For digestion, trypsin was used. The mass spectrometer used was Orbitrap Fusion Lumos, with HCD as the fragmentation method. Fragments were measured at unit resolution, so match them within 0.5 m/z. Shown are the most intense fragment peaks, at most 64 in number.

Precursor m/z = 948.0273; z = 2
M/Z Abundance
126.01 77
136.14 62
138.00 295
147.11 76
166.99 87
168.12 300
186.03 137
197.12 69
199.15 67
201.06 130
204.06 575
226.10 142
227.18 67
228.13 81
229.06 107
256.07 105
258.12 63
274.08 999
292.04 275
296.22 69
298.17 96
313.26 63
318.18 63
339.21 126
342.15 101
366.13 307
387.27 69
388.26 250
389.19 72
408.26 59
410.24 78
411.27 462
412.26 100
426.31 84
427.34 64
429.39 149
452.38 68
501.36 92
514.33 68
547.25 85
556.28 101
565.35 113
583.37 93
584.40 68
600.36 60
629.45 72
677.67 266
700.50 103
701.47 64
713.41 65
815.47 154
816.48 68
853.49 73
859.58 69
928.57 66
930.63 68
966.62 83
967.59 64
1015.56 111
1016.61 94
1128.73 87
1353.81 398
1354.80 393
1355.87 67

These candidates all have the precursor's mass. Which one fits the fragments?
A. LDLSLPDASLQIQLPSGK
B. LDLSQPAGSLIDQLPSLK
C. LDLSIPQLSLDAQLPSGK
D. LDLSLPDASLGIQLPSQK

Answer: C
The matched b and y ions number 10 for A, 4 for B, 16 for C and 7 for D.

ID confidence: confident, 99%
Matched peaks: 274.08 [y(3)-NH3], 204.06 [y(2)], 411.27 [b(4)-H2O], 1353.81 [y(13)], 1354.80 [y(13) M+1], 677.67 [y(13)^2], 388.26 [y(4)], 815.47 [y(8)], 429.39 [b(4)], 186.03 [y(2)-H2O], 201.06 [a(2)], 1015.56 [y(10)], 229.06 [b(2)], 700.50 [y(7)], 342.15 [b(3)], 412.26 [b(4)-H2O M+1], 501.36 [y(5)], 1128.73 [y(11)], 147.11 [y(1)], 629.45 [y(6)], 389.19 [y(4) M+1], 816.48 [y(8) M+1], 514.33 [a(5)], 928.57 [y(9)]